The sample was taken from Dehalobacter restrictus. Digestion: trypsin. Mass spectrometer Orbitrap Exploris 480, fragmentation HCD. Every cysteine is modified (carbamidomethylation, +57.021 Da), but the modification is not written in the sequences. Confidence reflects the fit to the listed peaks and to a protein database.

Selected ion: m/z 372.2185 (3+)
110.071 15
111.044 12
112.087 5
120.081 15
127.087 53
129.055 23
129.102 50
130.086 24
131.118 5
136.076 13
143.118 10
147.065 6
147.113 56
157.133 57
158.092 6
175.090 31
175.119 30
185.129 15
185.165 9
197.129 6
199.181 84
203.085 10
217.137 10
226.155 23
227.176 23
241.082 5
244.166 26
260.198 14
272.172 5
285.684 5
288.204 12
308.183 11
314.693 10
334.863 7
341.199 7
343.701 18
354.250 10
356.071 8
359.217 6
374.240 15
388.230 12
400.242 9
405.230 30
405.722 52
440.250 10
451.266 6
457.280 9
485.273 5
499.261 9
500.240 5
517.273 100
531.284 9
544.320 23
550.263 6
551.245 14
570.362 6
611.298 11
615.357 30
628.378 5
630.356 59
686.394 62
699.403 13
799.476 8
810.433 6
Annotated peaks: 175.119 -> y1; 272.172 -> y2; 544.320 -> y5; 615.357 -> y6; 308.183 -> y6^2; 686.394 -> y7; 343.701 -> y7^2; 799.476 -> y8; 400.242 -> y8^2; 203.085 -> b2; 158.092 -> y1-NH3; 175.090 -> a2; 112.087 -> imm. R-NH3
Best hit: AMIIAAGSKPR (0.99)
Formula: C48H87N15O13S
Precursor error: +0.7 ppm
Explained intensity: 20%
Cleavages seen: 7 of 10
Observed mass: 1113.634 Da